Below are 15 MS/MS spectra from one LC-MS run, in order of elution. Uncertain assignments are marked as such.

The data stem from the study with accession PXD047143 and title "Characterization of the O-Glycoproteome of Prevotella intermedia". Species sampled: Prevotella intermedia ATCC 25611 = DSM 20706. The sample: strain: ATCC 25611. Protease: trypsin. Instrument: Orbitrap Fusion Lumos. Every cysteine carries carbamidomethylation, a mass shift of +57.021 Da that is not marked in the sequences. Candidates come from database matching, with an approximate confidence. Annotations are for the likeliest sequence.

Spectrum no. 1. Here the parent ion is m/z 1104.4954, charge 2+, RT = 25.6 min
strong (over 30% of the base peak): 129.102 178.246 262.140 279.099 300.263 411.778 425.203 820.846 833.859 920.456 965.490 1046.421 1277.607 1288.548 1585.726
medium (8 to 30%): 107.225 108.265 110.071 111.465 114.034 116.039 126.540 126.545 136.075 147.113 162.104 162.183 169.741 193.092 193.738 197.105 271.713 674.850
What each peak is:
| m/z | ion |
|---|---|
| 147.113 | y1 +K |
| 262.140 | y2 +D |
| 425.203 | y3 +Y |
| 920.456 | y8 |
| 1277.607 | y11 +DIE |
| 1585.726 | y14 +GNH |
| 279.099 | b2 +YD |
| 1046.421 | b10 |
| 1288.548 | b12 +IE |
| 129.102 | y1-H2O |
| 833.859 | b16-H2O(2+) |
| 110.071 | Imm-H |
| 136.075 | Imm-Y |
Sequences that fit:
1. YDASSVGNHDIETGHTVYDK, probable
Mass error: -0.2 ppm
Cleavages seen: 8 of 19
Observed mass: 2206.976 Da
Residues whose order the peaks leave open: Y1-D2, A3-V6, G7-H9, I11-E12, T13-V17

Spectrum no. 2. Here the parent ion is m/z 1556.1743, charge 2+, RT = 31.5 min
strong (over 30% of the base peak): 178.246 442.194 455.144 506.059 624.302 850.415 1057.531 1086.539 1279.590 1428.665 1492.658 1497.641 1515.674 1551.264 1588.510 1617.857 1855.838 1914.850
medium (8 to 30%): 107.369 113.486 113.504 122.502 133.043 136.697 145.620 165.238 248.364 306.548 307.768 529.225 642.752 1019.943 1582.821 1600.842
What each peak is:
| m/z | ion |
|---|---|
| 850.415 | y9 |
| 1086.539 | y11 +HV |
| 1515.674 | y15 |
| 1914.850 | y19 |
| 455.144 | b3 +MYC |
| 133.043 | Imm-C(cam) |
Sequences that fit:
1. MYCTPASADSIPSSQGQEDHVSMGANAATK, possible
Observed mass: 3110.334 Da

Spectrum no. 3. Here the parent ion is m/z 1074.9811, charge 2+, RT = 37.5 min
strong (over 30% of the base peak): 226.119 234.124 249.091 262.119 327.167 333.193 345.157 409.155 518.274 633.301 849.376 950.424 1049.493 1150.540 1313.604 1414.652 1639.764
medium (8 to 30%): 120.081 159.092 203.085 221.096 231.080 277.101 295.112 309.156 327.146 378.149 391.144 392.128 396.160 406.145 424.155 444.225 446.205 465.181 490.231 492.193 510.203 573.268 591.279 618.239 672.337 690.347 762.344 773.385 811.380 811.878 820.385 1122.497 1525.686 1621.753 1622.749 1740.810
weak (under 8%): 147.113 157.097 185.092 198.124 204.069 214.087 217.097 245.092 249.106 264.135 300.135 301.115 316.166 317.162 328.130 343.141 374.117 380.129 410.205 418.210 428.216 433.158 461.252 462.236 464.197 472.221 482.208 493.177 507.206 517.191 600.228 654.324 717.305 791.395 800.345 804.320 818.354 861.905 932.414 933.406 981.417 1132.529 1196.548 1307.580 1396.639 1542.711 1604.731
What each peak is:
| m/z | ion |
|---|---|
| 147.113 | y1 +K |
| 333.193 | y2 +W |
| 461.252 | y3 +Q |
| 518.274 | y4 +G |
| 633.301 | y5 +D |
| 762.344 | y6 +E |
| 849.376 | y7 +S |
| 950.424 | y8 +T |
| 1049.493 | y9 +V |
| 1150.540 | y10 +T |
| 1313.604 | y11 +Y |
| 1414.652 | y12 +T |
| 1542.711 | y13 +Q |
| 1639.764 | y14 +P |
| 820.385 | y14(2+) |
| 1740.810 | y15 +T |
| 262.119 | b2 +NF |
| 409.155 | b3 +M[Oxidation] |
| 510.203 | b4 +T |
| 316.166 | y2-NH3 |
| 444.225 | y3-NH3 |
| 932.414 | y8-H2O |
| 1132.529 | y10-H2O |
| 1396.639 | y12-H2O |
| 1525.686 | y13-NH3 |
| 1621.753 | y14-H2O |
| 1622.749 | y14-NH3 |
| 811.380 | y14-H2O(2+) |
| 811.878 | y14-NH3(2+) |
| 861.905 | y15-H2O(2+) |
| 245.092 | b2-NH3 |
| 345.157 | b3-CH4SO |
| 391.144 | b3-H2O |
| 392.128 | b3-NH3 |
| 446.205 | b4-CH4SO |
| 492.193 | b4-H2O |
| 493.177 | b4-NH3 |
| 717.305 | b6-H2O |
| 818.354 | b7-H2O |
| 981.417 | b8-H2O |
| 234.124 | a2 |
| 482.208 | a4 |
| 198.124 | int(PQ-CO) |
| 221.096 | int(M[Oxidation]T-CO) |
| 226.119 | int(PQ) |
| 231.080 | int(M[Oxidation]T-H2O) |
| 249.091 | int(M[Oxidation]T) |
| 295.112 | int(FM[Oxidation]) |
| 301.115 | int(DGQ) |
| 309.156 | int(TPQ-H2O) |
| 327.167 | int(TPQ) |
| 378.149 | int(FM[Oxidation]T-H2O) |
| 396.160 | int(FM[Oxidation]T) |
| 428.216 | int(TPQT) |
| 433.158 | int(TSED) |
| 490.231 | int(PQTY) |
| 591.279 | int(PQTYT) |
| 690.347 | int(PQTYTV) |
| 120.081 | Imm-F |
| 159.092 | Imm-W |
Sequences that fit:
1. NFM[Oxidation]TPQTYTVTSEDGQWK, confident
Mass error: +0.3 ppm
Cleavages seen: 16 of 17
Observed mass: 2147.948 Da
Residues whose order the peaks leave open: N1-F2

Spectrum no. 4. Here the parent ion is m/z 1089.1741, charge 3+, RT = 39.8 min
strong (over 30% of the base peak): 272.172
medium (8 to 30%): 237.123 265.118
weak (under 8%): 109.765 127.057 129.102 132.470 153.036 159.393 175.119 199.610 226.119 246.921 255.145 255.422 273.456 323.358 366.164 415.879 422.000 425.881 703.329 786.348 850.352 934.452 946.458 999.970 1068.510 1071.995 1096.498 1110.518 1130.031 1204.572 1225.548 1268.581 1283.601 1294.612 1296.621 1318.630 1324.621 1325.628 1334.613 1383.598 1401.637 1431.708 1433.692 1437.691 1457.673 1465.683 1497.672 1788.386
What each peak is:
| m/z | ion |
|---|---|
| 175.119 | y1 +R |
| 272.172 | y2 +P |
| 703.329 | y6 |
| 850.352 | y7 +M[Oxidation] |
| 1110.518 | y9 +FI |
| 1268.581 | y11 +GT |
| 1294.612 | y22(2+) |
| 265.118 | b2 +TY |
| 366.164 | b3 +T |
| 1096.498 | b9 |
| 1225.548 | b10 +E |
| 1324.621 | b11 +V |
| 1497.672 | b26(2+) |
| 255.145 | y2-NH3 |
| 1204.572 | y11-CH4SO |
| 1431.708 | y13-CH4SO |
| 237.123 | a2 |
| 1068.510 | a9 |
| 1296.621 | a11 |
| 226.119 | int(PQ) |
| 1325.628 | b11 13C |
Sequences that fit:
1. TYTPQSFRDEVM[Oxidation]GNKLNGTFIM[Oxidation]AMNDPR, likely
2. TYTPQSFRDEVM[Oxidation]GNKLNGTFIMAM[Oxidation]NDPR, unlikely
These differ only in where the modification sits.
Observed mass: 3264.500 Da

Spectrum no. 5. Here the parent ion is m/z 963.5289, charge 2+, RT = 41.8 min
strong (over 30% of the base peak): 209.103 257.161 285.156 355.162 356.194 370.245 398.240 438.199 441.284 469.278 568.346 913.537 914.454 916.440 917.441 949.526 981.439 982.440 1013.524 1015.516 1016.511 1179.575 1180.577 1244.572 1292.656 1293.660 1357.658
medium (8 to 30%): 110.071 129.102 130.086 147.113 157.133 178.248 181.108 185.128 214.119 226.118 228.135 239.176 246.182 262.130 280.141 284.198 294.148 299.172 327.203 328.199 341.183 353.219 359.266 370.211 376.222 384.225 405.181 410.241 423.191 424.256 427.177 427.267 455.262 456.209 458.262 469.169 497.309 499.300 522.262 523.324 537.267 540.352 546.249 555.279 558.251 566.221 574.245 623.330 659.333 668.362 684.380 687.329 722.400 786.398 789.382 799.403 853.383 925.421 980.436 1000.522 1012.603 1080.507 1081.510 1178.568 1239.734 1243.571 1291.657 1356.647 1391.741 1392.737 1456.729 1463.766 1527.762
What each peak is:
| m/z | ion |
|---|---|
| 147.113 | y1 +K |
| 246.182 | y2 +V |
| 359.266 | y3 +I |
| 913.537 | y9 |
| 1012.603 | y10 +V |
| 1239.734 | y12 +VQ |
| 209.103 | b2 +HA |
| 280.141 | b3 +A |
| 427.177 | b4 +M[Oxidation] |
| 574.245 | b5 +F |
| 687.329 | b6 +I |
| 786.398 | b7 +V |
| 914.454 | b8 +Q |
| 1013.524 | b9 +V |
| 129.102 | y1-H2O |
| 130.086 | y1-NH3 |
| 262.130 | b3-H2O |
| 623.330 | b6-CH4SO |
| 722.400 | b7-CH4SO |
| 949.526 | b9-CH4SO |
| 181.108 | a2 |
| 546.249 | a5 |
| 659.333 | a6 |
| 226.118 | int(PGA) |
| 327.203 | int(VQV) |
| 355.162 | int(PGAE) |
| 424.256 | int(VQVP) |
| 456.209 | int(PGAET) |
| 555.279 | int(PGAETV) |
| 110.071 | Imm-H |
Sequences that fit:
1. HAAM[Oxidation]FIVQVPGAETVIVK, confident
Mass error: -0.6 ppm
Cleavages seen: 11 of 17
Observed mass: 1925.043 Da
Residues whose order the peaks leave open: H1-A2, P10-V15
Looks chimeric with: LAGGVAVLYVGANSEVEM[Oxidation]K, 2+, precursor 962.00. Ions: b2 185.128, y2 294.148, b4 299.172, b5 398.240, y3 423.191, b6 469.278, y4 522.262, b7 568.346, y9 980.436

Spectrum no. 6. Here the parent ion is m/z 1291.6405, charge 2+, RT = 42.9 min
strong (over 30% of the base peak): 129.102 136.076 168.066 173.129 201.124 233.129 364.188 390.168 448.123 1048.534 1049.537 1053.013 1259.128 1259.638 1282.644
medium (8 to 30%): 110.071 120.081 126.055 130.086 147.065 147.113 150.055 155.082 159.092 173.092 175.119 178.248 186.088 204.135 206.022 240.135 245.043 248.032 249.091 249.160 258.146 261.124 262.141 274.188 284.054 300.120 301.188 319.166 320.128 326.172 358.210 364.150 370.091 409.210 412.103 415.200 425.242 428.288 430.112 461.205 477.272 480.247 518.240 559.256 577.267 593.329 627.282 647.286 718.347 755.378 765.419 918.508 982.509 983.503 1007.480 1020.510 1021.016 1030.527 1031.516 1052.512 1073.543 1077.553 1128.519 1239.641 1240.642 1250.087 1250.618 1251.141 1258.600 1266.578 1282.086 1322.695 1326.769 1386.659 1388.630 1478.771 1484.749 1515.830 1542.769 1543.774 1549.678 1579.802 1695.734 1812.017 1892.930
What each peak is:
| m/z | ion |
|---|---|
| 147.113 | y1 +K |
| 262.141 | y2 +D |
| 409.210 | y3 +F |
| 480.247 | y4 +A |
| 593.329 | y5 +I |
| 765.419 | y7 +AT |
| 1892.930 | y17 |
| 249.091 | b2 +TM[Oxidation] |
| 320.128 | b3 +A |
| 577.267 | b6 +TGV |
| 129.102 | y1-H2O |
| 130.086 | y1-NH3 |
| 559.256 | b6-H2O |
| 1259.638 | prec-CH4SO(2+) |
| 1282.644 | prec-H2O(2+) |
| 120.081 | Imm-F |
| 136.076 | Imm-Y |
Sequences that fit:
1. TM[Oxidation]ATGVIGSYTYKEEGIATIAFDK, probable
Mass error: +1.7 ppm
Cleavages seen: 10 of 23
Observed mass: 2581.266 Da
Residues whose order the peaks leave open: T1-M2, T4-V6, G8-I17, A18-T19

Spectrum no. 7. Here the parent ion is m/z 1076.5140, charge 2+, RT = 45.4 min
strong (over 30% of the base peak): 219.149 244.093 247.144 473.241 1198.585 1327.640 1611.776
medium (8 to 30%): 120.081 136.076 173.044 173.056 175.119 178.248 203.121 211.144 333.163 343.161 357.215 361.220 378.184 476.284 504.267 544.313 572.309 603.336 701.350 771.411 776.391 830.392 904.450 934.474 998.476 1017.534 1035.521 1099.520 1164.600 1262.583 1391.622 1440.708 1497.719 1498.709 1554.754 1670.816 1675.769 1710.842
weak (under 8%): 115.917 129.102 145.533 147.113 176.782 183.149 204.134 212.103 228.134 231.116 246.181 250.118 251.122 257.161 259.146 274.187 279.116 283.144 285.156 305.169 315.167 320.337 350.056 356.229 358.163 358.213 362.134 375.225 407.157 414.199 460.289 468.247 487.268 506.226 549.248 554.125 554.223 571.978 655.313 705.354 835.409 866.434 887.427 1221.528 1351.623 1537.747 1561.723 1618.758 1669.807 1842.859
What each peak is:
| m/z | ion |
|---|---|
| 175.119 | y1 +R |
| 274.187 | y2 +V |
| 361.220 | y3 +S |
| 460.289 | y4 +V |
| 835.409 | y7 +NNM[Oxidation] |
| 998.476 | y8 +Y |
| 1099.520 | y9 +T |
| 1262.583 | y10 +Y |
| 1391.622 | y11 +E |
| 1561.723 | y13 +GL |
| 1618.758 | y14 +G |
| 1675.769 | y15 +G |
| 247.144 | b2 +VF |
| 378.184 | b3 +M |
| 257.161 | y2-NH3 |
| 771.411 | y7-CH4SO |
| 934.474 | y8-CH4SO |
| 1035.521 | y9-CH4SO |
| 1198.585 | y10-CH4SO |
| 1440.708 | y12-CH4SO |
| 1554.754 | y14-CH4SO |
| 1611.776 | y15-CH4SO |
| 1710.842 | y16-CH4SO |
| 219.149 | a2 |
| 228.134 | int(GGL) |
| 285.156 | int(GGGL) |
| 120.081 | Imm-F |
| 136.076 | Imm-Y |
Sequences that fit:
1. VFMVGGGLEYTYNNM[Oxidation]VSVR, confident
Mass error: +0.3 ppm
Cleavages seen: 14 of 18
Observed mass: 2151.013 Da
Residues whose order the peaks leave open: V1-F2, G7-L8, N13-M15

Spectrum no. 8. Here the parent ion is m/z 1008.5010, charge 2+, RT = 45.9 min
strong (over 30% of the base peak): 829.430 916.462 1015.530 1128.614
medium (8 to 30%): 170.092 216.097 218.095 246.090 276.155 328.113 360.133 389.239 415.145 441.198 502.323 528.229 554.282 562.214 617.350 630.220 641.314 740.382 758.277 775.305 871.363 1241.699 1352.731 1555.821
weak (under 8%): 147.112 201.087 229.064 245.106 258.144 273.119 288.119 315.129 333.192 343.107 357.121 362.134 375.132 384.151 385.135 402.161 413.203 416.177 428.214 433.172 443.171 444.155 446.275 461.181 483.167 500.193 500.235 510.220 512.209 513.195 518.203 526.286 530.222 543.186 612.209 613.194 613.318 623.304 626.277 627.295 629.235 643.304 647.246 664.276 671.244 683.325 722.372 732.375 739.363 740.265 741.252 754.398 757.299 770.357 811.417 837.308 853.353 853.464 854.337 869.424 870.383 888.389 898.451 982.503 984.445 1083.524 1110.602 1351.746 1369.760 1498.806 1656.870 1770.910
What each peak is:
| m/z | ion |
|---|---|
| 147.112 | y1 +K |
| 276.155 | y2 +E |
| 389.239 | y3 +I |
| 502.323 | y4 +L |
| 617.350 | y5 +D |
| 732.375 | y6 +D |
| 829.430 | y7 +P |
| 916.462 | y8 +S |
| 1015.530 | y9 +V |
| 1128.614 | y10 +L |
| 1241.699 | y11 +I |
| 1369.760 | y12 +Q |
| 1498.806 | y13 +E |
| 1555.821 | y14 +G |
| 1656.870 | y15 +T |
| 1770.910 | y16 +N |
| 246.090 | b2 +NM |
| 360.133 | b3 +N |
| 461.181 | b4 +T |
| 518.203 | b5 +G |
| 647.246 | b6 +E |
| 775.305 | b7 +Q |
| 888.389 | b8 +I |
| 258.144 | y2-H2O |
| 811.417 | y7-H2O |
| 898.451 | y8-H2O |
| 1110.602 | y10-H2O |
| 1351.746 | y12-H2O |
| 1352.731 | y12-NH3 |
| 229.064 | b2-NH3 |
| 343.107 | b3-NH3 |
| 443.171 | b4-H2O |
| 444.155 | b4-NH3 |
| 500.193 | b5-H2O |
| 629.235 | b6-H2O |
| 630.220 | b6-NH3 |
| 757.299 | b7-H2O |
| 758.277 | b7-NH3 |
| 870.383 | b8-H2O |
| 871.363 | b8-NH3 |
| 984.445 | b9-NH3 |
| 1083.524 | b10-NH3 |
| 218.095 | a2 |
| 216.097 | int(NT) |
| 273.119 | int(NTG) |
| 288.119 | int(TGE) |
| 315.129 | int(GEQ) |
| 328.113 | int(PDD) |
| 402.161 | int(NTGE) |
| 415.145 | int(SPDD) |
| 416.177 | int(TGEQ) |
| 428.214 | int(GEQI) |
| 441.198 | int(PDDL) |
| 554.282 | int(PDDLI) |
| 683.325 | int(PDDLIE) |
Sequences that fit:
1. NMNTGEQILVSPDDLIEK, confident
Mass error: -0.3 ppm
Cleavages seen: 16 of 17
Organism: Prevotella intermedia
Observed mass: 2014.987 Da
Residues whose order the peaks leave open: N1-M2

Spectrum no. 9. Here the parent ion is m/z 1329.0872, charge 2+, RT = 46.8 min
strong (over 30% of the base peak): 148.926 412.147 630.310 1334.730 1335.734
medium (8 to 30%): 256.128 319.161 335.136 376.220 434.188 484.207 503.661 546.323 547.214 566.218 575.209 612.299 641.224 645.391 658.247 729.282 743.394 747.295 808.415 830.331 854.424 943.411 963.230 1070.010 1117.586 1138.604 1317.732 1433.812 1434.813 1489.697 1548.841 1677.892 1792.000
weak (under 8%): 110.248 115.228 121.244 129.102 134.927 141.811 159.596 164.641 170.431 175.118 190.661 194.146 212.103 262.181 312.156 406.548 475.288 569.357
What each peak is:
| m/z | ion |
|---|---|
| 319.161 | y3 +GDK |
| 434.188 | y4 +D |
| 630.310 | y6 +PV |
| 743.394 | y7 +L |
| 1117.586 | y10 +FVQ |
| 1489.697 | y13 +CPD |
| 129.102 | y1-H2O |
| 612.299 | y6-H2O |
| 854.424 | y8-NH3 |
| 312.156 | int(PVD) |
| 484.207 | int(PVDGD) |
Sequences that fit:
1. GYGM[Oxidation]QPNQFECPDFVQLPVDGDK, probable
Mass error: +0.9 ppm
Cleavages seen: 6 of 22
Observed mass: 2656.160 Da
Residues whose order the peaks leave open: G1-E10, C11-D13, F14-Q16, P18-V19, G21-K23

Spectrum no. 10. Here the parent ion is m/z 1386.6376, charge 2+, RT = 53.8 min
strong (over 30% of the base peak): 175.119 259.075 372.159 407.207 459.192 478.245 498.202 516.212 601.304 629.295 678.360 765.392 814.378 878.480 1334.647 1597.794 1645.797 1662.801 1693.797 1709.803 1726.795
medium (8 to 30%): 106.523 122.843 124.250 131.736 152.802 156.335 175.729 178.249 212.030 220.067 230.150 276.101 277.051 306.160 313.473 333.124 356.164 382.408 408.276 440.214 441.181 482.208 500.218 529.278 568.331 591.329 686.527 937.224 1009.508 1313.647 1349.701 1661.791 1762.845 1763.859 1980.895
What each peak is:
| m/z | ion |
|---|---|
| 175.119 | y1 +R |
| 306.160 | y2 +M |
| 407.207 | y3 +T |
| 478.245 | y4 +A |
| 591.329 | y5 +I |
| 678.360 | y6 +S |
| 765.392 | y7 +S |
| 878.480 | y8 +L |
| 1009.508 | y9 +M |
| 1693.797 | y15 |
| 276.101 | b2 +QM[Oxidation] |
| 1980.895 | y18-H2O |
| 259.075 | b2-NH3 |
| 372.159 | b3-NH3 |
| 459.192 | b4-NH3 |
| 516.212 | b5-NH3 |
| 629.295 | b6-NH3 |
| 814.378 | b8-NH3 |
| 333.124 | int(QGM[Oxidation]) |
| 440.214 | int(PDVQ) |
Sequences that fit:
1. QM[Oxidation]LSGIQGM[Oxidation]TPDVQNMMLSSIATMR, unlikely
2. QM[Oxidation]LSGIQGM[Oxidation]TPDVQNMMLSSLATMR, unlikely
3. QM[Oxidation]LSGIQGMTPDVQNM[Oxidation]MLSSIATMR, unlikely
Observed mass: 2771.261 Da

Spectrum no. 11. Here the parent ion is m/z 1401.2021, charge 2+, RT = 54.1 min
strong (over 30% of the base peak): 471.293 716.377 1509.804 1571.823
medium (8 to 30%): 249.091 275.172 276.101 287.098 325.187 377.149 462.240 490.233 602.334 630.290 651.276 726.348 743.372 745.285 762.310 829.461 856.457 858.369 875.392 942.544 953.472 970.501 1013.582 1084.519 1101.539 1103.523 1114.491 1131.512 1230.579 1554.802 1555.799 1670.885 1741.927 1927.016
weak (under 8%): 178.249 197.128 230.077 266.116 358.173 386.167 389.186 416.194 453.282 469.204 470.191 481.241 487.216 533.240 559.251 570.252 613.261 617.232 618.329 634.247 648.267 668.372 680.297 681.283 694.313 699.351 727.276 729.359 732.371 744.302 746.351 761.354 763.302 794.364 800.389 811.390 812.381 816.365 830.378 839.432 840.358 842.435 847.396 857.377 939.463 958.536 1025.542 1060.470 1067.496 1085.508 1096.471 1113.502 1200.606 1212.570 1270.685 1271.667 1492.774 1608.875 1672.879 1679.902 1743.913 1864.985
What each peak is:
| m/z | ion |
|---|---|
| 275.172 | y3 +GAK |
| 471.293 | y5 +PV |
| 602.334 | y6 +M |
| 716.377 | y7 +N |
| 829.461 | y8 +L |
| 942.544 | y9 +L |
| 1013.582 | y10 +A |
| 230.077 | b2 +ND |
| 287.098 | b3 +G |
| 648.267 | b6 +ITM[Oxidation] |
| 699.351 | y7-NH3 |
| 325.187 | int(AVPG) |
| 377.149 | int(TM[Oxidation]Q) |
| 389.186 | int(M[Oxidation]QI) |
| 416.194 | int(PGFN) |
| 490.233 | int(ITM[Oxidation]Q) |
Sequences that fit:
1. NDGITM[Oxidation]QIGQAVPGFNEALLNMPVGAK, probable
Mass error: +0.3 ppm
Cleavages seen: 10 of 26
Organism: Prevotella intermedia
Observed mass: 2800.390 Da
Residues whose order the peaks leave open: N1-D2, I4-M6, Q7-E17, P23-V24, G25-K27

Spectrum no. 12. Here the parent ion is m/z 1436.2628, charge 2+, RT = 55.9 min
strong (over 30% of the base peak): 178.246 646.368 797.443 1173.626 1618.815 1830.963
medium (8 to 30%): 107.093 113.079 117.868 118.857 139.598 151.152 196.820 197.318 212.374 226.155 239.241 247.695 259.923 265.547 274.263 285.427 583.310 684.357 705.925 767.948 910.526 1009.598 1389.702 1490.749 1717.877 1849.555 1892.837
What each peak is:
| m/z | ion |
|---|---|
| 646.368 | y5 |
| 1173.626 | y10 |
| 1389.702 | y12 +TD |
| 1490.749 | y13 +T |
| 1618.815 | y14 +Q |
| 1717.877 | y15 +V |
| 1830.963 | y16 +L |
| 583.310 | int(PKDEL) |
| 684.357 | int(PKDELT) |
Sequences that fit:
1. IMPKDELTILVQTTDPLTSEPFNLR, probable
Mass error: +0.4 ppm
Cleavages seen: 7 of 24
Observed mass: 2870.511 Da
Residues whose order the peaks leave open: I1-I9, T14-D15, P16-E20, P21-R25

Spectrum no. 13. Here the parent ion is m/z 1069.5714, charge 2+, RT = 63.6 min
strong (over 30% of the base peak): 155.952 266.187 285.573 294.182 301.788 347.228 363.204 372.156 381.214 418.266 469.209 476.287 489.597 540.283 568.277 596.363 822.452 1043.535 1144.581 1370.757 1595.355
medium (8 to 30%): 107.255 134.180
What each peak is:
| m/z | ion |
|---|---|
| 347.228 | y3 +LSK |
| 418.266 | y4 +A |
| 1043.535 | y10 |
| 1144.581 | y11 +T |
| 1370.757 | y13 +IL |
| 372.156 | b3 +[Gln->pyro-Glu]-QYP |
| 469.209 | b4 +P |
| 568.277 | b5 +V |
| 540.283 | a5 |
| 294.182 | int(PPV) |
| 381.214 | int(PPVS) |
Sequences that fit:
1. [Gln->pyro-Glu]-QYPPVSIILTPNDDALALSK, probable
Mass error: -1.1 ppm
Cleavages seen: 8 of 19
Observed mass: 2137.128 Da
Residues whose order the peaks leave open: Q1-P3, S6-I7, P11-L16, L18-K20

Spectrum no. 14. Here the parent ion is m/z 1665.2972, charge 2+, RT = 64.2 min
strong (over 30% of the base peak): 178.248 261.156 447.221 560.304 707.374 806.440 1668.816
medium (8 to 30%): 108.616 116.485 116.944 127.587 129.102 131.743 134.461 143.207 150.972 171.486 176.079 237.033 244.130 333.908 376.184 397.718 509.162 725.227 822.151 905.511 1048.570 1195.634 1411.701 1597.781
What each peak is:
| m/z | ion |
|---|---|
| 261.156 | y2 +NK |
| 376.184 | y3 +D |
| 447.221 | y4 +A |
| 560.304 | y5 +L |
| 707.374 | y6 +F |
| 806.440 | y7 +V |
| 905.511 | y8 +V |
| 1597.781 | y14 |
| 1668.816 | y15 +A |
| 129.102 | y1-H2O |
| 244.130 | y2-NH3 |
Sequences that fit:
1. LQQGDGGSLEM[Oxidation]TSLDLAEASEFEVVFLADNK, probable
Mass error: +4.3 ppm
Cleavages seen: 9 of 30
Organism: Prevotella intermedia
Observed mass: 3328.580 Da
Residues whose order the peaks leave open: L1-L16, E18-E23, N30-K31

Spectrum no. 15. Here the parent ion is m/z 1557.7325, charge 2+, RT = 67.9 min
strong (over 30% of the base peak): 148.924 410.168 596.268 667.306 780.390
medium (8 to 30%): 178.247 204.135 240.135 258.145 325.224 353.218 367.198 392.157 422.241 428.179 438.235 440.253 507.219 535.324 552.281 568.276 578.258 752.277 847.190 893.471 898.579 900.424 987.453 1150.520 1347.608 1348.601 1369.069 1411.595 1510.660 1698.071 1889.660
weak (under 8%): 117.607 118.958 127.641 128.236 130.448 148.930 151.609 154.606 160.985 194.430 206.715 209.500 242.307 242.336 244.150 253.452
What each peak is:
| m/z | ion |
|---|---|
| 204.135 | y2 +GK |
| 367.198 | y3 +Y |
| 438.235 | y4 +A |
| 552.281 | y5 +N |
| 900.424 | y8 +SNF |
| 987.453 | y9 +S |
| 1150.520 | y10 +Y |
| 1411.595 | y13 +GGM[Oxidation] |
| 428.179 | b5 |
| 596.268 | b7 +PA |
| 667.306 | b8 +A |
| 780.390 | b9 +I |
| 893.471 | b10 +L |
| 1510.660 | y14-CH4SO |
| 410.168 | b5-H2O |
| 507.219 | b6-H2O |
| 578.258 | b7-H2O |
| 568.276 | a7 |
| 240.135 | int(PAA) |
| 353.218 | int(PAAI) |
Sequences that fit:
1. [Gln->pyro-Glu]-QAGTSPAAILSVLQGYYGGM[Oxidation]YSSNFNAYGK, probable
Mass error: +2.1 ppm
Cleavages seen: 13 of 29
Observed mass: 3113.450 Da
Residues whose order the peaks leave open: Q1-S5, P6-A7, S11-Y17, G18-M20, S23-F25, G29-K30